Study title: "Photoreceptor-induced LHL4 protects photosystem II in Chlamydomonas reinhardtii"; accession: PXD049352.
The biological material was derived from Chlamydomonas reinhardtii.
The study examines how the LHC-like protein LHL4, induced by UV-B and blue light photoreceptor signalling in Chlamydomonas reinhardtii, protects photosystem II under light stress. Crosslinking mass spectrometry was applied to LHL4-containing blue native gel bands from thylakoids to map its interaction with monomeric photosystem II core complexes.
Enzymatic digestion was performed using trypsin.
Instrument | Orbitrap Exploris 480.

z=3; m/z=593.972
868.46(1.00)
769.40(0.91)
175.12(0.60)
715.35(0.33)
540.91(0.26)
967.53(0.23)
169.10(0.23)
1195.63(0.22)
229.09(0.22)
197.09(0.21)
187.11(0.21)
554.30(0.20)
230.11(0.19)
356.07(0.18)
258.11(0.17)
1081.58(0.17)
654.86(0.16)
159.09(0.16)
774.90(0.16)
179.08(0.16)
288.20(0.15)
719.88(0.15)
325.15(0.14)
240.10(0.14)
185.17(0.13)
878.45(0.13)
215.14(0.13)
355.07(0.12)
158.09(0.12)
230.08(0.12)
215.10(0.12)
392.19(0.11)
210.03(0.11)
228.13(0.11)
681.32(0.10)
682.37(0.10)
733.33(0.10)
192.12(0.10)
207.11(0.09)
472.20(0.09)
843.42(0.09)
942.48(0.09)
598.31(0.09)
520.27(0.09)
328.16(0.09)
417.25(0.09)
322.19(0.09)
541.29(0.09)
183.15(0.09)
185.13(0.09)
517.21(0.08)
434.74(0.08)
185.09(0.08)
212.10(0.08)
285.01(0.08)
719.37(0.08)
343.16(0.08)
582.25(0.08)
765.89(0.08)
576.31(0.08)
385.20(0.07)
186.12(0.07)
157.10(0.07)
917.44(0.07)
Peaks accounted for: 175.12 [y1+], 288.20 [y2+], 417.25 [y3+], 554.30 [y4+], 682.37 [y5+], 769.40 [y6+], 385.20 [y6++], 868.46 [y7+], 434.74 [y7++], 967.53 [y8+], 1081.58 [y9+], 541.29 [y9++], 1195.63 [y10+], 598.31 [y10++], 654.86 [y11++], 719.37 [y12++], 215.10 [b2+], 343.16 [b3+], 472.20 [b4+], 158.09 [y1-NH3+], 774.90 [y13-NH3++], 197.09 [b2-H2O+], 325.15 [b3-H2O+], 681.32 [b6-H2O+], 187.11 [a2+], 212.10 [internal-TQ-H2O], 228.13 [internal-IN], 229.09 [internal-NN], 230.11 [internal-TQ], 240.10 [internal-QE-H2O], 258.11 [internal-QE], 328.16 [internal-NNV]
Possible identities:
1. [Acetyl]-ATQEINNVVSQHELR (90%)
Modified residues: acetylation on the N-terminus
Chemical formula: C74H122N24O27
Share of listed intensity explained: 63%
Backbone bonds with an ion: 13 of 14
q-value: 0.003
Organism: Chlamydomonas reinhardtii
Neutral mass: 1778.894 Da
Residues whose order the peaks leave open: A1-T2